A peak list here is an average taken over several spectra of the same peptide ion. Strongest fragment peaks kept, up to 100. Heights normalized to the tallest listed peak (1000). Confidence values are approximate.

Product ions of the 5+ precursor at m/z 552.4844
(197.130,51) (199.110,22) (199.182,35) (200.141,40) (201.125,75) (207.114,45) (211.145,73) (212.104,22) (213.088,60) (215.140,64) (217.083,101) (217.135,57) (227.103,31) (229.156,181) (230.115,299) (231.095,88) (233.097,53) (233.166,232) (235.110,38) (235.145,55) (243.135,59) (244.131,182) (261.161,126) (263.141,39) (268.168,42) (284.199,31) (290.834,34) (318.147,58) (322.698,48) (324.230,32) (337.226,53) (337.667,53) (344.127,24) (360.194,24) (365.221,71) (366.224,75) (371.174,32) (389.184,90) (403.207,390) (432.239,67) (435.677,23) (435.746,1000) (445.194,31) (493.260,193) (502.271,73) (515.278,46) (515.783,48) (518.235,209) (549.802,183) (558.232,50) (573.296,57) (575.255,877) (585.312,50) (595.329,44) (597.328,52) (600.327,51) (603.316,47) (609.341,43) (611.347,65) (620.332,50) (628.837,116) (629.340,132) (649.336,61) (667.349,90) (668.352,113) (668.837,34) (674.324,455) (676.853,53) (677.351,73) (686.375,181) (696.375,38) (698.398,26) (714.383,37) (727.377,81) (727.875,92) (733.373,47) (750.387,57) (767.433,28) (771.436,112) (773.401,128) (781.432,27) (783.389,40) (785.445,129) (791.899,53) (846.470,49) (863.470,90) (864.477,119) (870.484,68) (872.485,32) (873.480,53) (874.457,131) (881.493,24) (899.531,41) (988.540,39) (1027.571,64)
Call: TDLDKLVIEMETNGTIDPEEAIRR (high)
Formula: C116H196N32O43S; Calculated monoisotopic mass: 2757.3855 Da; Share of listed intensity explained: 30%; Bond coverage: 12 of 23; Taxon: Escherichia coli
Fragment matches: 217.08 is b2; 290.83 is y7 3+; 322.70 is y5 2+; 435.75 is y7 2+; 445.19 is b4; 493.26 is y8 2+; 549.80 is y9 2+; 573.30 is b5; 600.33 is y10 2+; 628.84 is y11 2+; 629.34 is y11 2+ isotope; 676.85 is y12-H2O 2+; 677.35 is y12-NH3 2+; 686.38 is b6; 696.38 is int PEEAIR; 727.38 is y13-H2O 2+; 727.88 is y13-NH3 2+; 767.43 is b7-H2O; 785.45 is b7; 791.90 is y14-H2O 2+; 870.48 is y7; 1027.57 is b9

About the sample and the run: The sample under study is from Escherichia coli. Peptide fragmentation: HCD.